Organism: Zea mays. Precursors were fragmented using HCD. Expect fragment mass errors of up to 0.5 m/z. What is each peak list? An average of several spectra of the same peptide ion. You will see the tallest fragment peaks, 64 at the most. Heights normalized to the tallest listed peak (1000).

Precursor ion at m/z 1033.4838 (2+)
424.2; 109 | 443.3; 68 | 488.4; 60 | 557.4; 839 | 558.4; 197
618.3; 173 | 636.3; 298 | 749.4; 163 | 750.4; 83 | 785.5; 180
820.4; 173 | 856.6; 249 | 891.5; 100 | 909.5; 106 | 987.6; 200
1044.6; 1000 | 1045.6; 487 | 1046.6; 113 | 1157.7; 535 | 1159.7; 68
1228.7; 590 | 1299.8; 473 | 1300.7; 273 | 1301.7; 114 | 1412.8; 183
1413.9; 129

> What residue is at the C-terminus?
R = arginine.

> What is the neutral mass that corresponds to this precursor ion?
2064.953 Da, calculated as (m/z − 1.00728) × 2.

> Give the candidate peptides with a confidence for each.
ETM[+15.9949]EM[+15.9949]LAALGMADLPGVER
Confidence in the match: 0.99

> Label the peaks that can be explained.
- y10, 1044.6
- y5, 557.4
- y12, 1228.7
- y11, 1157.7
- y10 13C, 1045.6
- y13, 1299.8
- b5-H2O, 636.3
- y13 13C, 1300.7
- y8, 856.6
- y9, 987.6
- y5 13C, 558.4
- y14, 1412.8
- y7, 785.5
- b7-H2O, 820.4
- b6-H2O, 749.4
- y14 13C, 1413.9
- b8, 909.5
- b8-H2O, 891.5
- b6-H2O 13C, 750.4
- y4-NH3, 443.3

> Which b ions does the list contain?
b8.